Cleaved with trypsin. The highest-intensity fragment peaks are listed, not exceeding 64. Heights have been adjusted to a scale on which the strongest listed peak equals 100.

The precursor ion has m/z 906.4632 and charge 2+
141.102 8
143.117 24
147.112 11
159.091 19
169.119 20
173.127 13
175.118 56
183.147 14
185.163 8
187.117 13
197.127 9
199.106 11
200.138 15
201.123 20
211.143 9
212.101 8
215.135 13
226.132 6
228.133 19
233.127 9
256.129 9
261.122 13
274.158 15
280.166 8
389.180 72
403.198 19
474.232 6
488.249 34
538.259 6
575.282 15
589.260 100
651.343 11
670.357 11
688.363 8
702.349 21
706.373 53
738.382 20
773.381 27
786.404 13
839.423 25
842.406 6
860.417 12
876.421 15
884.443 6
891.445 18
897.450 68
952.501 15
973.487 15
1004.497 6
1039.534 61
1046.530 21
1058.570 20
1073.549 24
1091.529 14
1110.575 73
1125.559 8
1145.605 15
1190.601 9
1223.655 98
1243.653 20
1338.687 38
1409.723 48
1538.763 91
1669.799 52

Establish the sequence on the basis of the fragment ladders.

A neutral mass of 1810.912 Da follows from the precursor at m/z 906.4632 with charge 2+.

The y series is read from the C-terminus and starts from water plus a proton (19.018):
y1 175.118: +156.100 = R
y(n) 538.259: +363.141 = a gap, not read here
y(n) 651.343: +113.084 = L/I
y(n) 738.382: +87.039 = S
y(n) 839.423: +101.041 = T
y(n) 952.501: +113.078 = L/I
y(n) 1039.534: +87.033 = S
y(n) 1110.575: +71.041 = A
y(n) 1223.655: +113.080 = L/I
y(n) 1338.687: +115.032 = D
y(n) 1409.723: +71.036 = A
y(n) 1538.763: +129.040 = E
y(n) 1669.799: +131.036 = M
Remainder from the last y ion to MH+: 142.12 = K(+14.02)

Reading from the N-terminal end, the b series starts at a proton (1.007):
b(n) 274.158: +273.151 = a gap, not read here
b(n) 403.198: +129.040 = E
b(n) 474.232: +71.034 = A
b(n) 589.260: +115.028 = D
b(n) 702.349: +113.089 = L/I
b(n) 773.381: +71.032 = A
b(n) 860.417: +87.036 = S
b(n) 973.487: +113.070 = L/I

Result: K[Methyl]MEADLASLTSL[gap 363.141]R, incomplete where a mass is shown. Each L may be isoleucine.

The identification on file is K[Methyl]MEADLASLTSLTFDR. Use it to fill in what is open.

Gap 363.141 -> TFD (363.143)
Its calculated mass is 1810.913 Da, and the precursor gives 1810.912.

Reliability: very likely, 90%
Peak annotations:
- y1, 175.12
- y4, 538.26
- y5, 651.34
- y6, 738.38
- y7, 839.42
- y8, 952.50
- y9, 1039.53
- y10, 1110.58
- y11, 1223.66
- y12, 1338.69
- y13, 1409.72
- y14, 1538.76
- y15, 1669.80
- b2, 274.16
- b3, 403.20
- b4, 474.23
- b5, 589.26
- b6, 702.35
- b7, 773.38
- b8, 860.42
- b9, 973.49
- b13^2, 688.36
- b8-18, 842.41
- p-18^2, 897.45
- internal-SL-28, 173.13
- internal-SL, 201.12